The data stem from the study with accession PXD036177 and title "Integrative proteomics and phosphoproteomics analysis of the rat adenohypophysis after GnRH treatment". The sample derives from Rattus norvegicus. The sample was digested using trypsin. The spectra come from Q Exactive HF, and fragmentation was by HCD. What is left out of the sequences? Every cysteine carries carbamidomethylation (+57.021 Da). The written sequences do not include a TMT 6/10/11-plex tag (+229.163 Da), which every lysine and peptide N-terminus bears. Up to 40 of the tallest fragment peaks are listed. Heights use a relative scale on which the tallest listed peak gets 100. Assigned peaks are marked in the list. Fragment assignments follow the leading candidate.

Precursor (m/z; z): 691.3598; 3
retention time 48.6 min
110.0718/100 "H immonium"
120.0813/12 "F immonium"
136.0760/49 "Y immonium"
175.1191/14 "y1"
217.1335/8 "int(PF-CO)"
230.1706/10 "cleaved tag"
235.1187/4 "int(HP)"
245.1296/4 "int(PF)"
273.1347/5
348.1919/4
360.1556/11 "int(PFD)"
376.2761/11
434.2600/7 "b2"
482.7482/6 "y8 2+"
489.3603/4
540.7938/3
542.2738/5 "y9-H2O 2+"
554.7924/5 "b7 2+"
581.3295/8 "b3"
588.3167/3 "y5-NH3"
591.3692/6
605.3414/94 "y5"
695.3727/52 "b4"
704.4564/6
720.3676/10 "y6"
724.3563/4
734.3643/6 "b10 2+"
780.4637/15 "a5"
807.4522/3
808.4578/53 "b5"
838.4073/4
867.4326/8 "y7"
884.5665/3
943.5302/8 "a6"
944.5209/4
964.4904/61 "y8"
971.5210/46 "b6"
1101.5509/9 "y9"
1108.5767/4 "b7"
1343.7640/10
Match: GFFNIYHPFDPVAYR
Estimated probability: 99%
Other contenders: none
Mods: only the fixed ones | Molecular formula: C99[13C]4H139N22[15N]O23 | Theoretical neutral mass: 2071.0519 Da | Explained intensity: 90% | Backbone bonds with an ion: 10 of 14 | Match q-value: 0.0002 | Precursor neutral mass: 2071.058 Da | Residues the ladder does not order: G1-F2, P11-Y14